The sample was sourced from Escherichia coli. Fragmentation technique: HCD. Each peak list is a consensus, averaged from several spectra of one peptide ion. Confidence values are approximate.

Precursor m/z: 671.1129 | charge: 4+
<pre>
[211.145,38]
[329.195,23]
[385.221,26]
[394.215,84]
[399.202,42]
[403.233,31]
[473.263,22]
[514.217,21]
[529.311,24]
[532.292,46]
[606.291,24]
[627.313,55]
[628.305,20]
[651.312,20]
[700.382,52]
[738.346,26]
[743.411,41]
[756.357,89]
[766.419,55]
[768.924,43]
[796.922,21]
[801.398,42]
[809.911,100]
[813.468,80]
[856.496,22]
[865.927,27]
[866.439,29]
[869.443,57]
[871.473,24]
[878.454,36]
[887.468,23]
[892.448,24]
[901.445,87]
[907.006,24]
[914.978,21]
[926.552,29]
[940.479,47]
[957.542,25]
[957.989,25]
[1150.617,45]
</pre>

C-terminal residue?
The residue is lysine (K).

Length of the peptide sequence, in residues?
Number of residues: 25.

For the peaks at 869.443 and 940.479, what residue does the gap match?
Taking the difference yields 71.036, in agreement with alanine (A), residue mass 71.037.

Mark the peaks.
y3 399.20, y5 627.31, y6 756.36, y7 869.44, y8 940.48, y10 1150.62, y15^2+ 796.92, y16^2+ 878.45, b4 385.22, b5 532.29, b7 700.38, b8 813.47, b9 926.55, b15^2+ 766.42, b18^2+ 907.01, y6-18 738.35, internal PL 211.15

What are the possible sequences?
AANKFPAIIYGGKEAPLAIELDHDK
Match probability: 99%

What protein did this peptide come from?
Large ribosomal subunit protein bL25 (rplY, P68919), residues 22 to 46.